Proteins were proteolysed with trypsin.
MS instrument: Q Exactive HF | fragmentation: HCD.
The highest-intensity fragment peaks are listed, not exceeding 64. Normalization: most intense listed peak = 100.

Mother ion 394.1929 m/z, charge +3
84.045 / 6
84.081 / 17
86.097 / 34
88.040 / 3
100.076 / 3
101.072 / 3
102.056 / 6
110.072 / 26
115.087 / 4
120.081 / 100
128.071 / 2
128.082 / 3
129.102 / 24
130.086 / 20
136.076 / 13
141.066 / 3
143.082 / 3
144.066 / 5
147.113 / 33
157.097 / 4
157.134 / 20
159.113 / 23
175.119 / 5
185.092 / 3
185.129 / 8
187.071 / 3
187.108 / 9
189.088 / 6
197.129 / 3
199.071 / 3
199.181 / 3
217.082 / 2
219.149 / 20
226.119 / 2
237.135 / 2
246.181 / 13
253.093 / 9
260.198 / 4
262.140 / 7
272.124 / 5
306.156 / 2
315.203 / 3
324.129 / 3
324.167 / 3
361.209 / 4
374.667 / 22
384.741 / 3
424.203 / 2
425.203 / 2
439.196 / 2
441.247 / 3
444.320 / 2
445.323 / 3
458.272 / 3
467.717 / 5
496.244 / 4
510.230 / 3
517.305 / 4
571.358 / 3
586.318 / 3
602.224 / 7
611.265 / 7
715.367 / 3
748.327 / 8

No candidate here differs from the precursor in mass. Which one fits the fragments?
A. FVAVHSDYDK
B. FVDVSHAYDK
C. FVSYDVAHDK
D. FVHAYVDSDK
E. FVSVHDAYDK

Final answer: E, FVSVHDAYDK. Per candidate, the matched b and y ions number 4 for A, 5 for B, 4 for C, 3 for D and 9 for E.

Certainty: 0.99
Ions assigned: [(147.113, "y1"), (262.140, "y2"), (425.203, "y3"), (496.244, "y4"), (611.265, "y5"), (748.327, "y6"), (374.667, "y6 2+"), (424.203, "y7 2+"), (467.717, "y8 2+"), (129.102, "y1-H2O"), (130.086, "y1-NH3"), (219.149, "a2"), (159.113, "int(VS-CO)"), (187.071, "int(DA)"), (187.108, "int(VS)"), (237.135, "int(VH)"), (253.093, "int(HD)"), (306.156, "int(SVH-H2O)"), (324.129, "int(HDA)"), (324.167, "int(SVH)"), (439.196, "int(SVHD)"), (84.081, "imm K-NH3"), (88.040, "imm D"), (110.072, "imm H"), (120.081, "imm F"), (136.076, "imm Y")]